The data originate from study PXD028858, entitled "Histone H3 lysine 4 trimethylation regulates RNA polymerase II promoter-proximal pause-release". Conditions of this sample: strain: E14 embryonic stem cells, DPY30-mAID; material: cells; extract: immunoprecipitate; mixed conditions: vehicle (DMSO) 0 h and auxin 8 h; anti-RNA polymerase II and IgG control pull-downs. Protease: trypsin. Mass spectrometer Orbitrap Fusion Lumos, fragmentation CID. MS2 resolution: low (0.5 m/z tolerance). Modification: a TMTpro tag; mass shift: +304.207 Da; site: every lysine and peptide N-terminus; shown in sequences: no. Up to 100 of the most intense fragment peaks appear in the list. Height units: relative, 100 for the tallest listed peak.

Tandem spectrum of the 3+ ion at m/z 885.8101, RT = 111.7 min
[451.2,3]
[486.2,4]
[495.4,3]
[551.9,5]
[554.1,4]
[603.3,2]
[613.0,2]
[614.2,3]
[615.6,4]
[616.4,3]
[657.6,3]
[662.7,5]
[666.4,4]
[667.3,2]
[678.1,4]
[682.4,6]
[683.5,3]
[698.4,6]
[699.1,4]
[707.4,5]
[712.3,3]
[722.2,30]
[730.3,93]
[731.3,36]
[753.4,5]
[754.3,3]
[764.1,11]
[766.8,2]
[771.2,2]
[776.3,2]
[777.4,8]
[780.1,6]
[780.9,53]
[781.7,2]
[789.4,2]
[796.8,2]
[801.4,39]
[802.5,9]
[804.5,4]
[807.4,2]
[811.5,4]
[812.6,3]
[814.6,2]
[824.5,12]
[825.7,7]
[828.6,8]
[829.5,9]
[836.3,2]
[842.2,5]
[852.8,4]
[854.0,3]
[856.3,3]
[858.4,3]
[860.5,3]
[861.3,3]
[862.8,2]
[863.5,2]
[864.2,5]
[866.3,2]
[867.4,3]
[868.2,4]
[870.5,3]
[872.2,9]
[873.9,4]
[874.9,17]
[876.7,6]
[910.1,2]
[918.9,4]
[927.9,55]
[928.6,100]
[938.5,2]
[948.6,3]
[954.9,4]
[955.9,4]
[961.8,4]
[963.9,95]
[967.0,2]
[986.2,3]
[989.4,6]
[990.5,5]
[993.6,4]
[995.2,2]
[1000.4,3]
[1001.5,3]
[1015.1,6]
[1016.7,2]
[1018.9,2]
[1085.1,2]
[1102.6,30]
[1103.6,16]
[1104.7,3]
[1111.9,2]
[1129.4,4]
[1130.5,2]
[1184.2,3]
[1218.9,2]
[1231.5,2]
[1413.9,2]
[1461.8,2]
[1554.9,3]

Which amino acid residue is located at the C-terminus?
The residue is arginine (R).

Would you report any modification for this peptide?
None to report.

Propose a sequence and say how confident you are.
NLAADSLLPTLLEQAAPEDVDR
Conf.: 0.99
Not ruled out: -

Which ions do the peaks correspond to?
b3 = 603.3 | y6 = 730.3 | y6 iso1 = 731.3 | b12 2+ = 764.1 | y14 2+ = 777.4 | b5 = 789.4 | y7 = 801.4 | y7 iso1 = 802.5 | y8 = 872.2 | b15 2+ = 927.9 | b16 2+ = 963.9 | b7 = 989.4 | b7 iso1 = 990.5 | y9 = 1000.4 | b8 = 1102.6 | b8 iso1 = 1103.6 | y10 = 1129.4 | y10 iso1 = 1130.5 | b11 = 1413.9

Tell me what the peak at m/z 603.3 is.
m/z 603.3 is assigned as b3, that is, the first 3 residues (NLA), charge 1+.

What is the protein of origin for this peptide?
Dedicator of cytokinesis protein 6 (Dock6, Q8VDR9), residues 196 to 217 (shared; other genes: 1).

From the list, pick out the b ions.
b3, b5, b7, b8, b11, b12, b15 and b16.